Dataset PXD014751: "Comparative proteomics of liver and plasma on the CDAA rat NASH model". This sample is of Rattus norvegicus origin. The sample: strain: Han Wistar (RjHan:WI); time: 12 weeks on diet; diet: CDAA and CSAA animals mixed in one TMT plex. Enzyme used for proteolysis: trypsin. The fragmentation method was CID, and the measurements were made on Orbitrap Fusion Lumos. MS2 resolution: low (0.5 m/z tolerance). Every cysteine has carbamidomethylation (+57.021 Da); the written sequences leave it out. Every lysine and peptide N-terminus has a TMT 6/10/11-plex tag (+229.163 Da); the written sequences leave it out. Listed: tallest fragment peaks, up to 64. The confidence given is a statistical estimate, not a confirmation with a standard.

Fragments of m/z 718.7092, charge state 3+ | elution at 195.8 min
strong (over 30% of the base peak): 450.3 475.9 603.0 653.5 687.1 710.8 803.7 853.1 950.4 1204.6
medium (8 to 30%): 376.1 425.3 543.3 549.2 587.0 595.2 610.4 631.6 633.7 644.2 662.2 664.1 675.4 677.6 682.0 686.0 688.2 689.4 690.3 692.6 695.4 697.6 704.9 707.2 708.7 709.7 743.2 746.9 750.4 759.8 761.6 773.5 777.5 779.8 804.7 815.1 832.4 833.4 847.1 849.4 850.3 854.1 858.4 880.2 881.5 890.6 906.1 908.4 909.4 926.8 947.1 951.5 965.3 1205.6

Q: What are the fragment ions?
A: 450.3 = y3+ | 549.2 = y4+ | 662.2 = y5+ | 777.5 = y6+ | 908.4 = y7+ | 1204.6 = y10+ | 603.0 = y10++ | 653.5 = y11++ | 750.4 = b5+ | 849.4 = b6+ | 950.4 = b7+ | 475.9 = b7++ | 689.4 = b11++ | 746.9 = b12++ | 803.7 = b13++ | 853.1 = b14++ | 832.4 = b6-NH3+ | 850.3 = b6+ 13C | 951.5 = b7+ 13C | 1205.6 = y10+ 13C

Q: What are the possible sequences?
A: {"ASFSQVTPAQMDLVFQR": "confident, 99%"}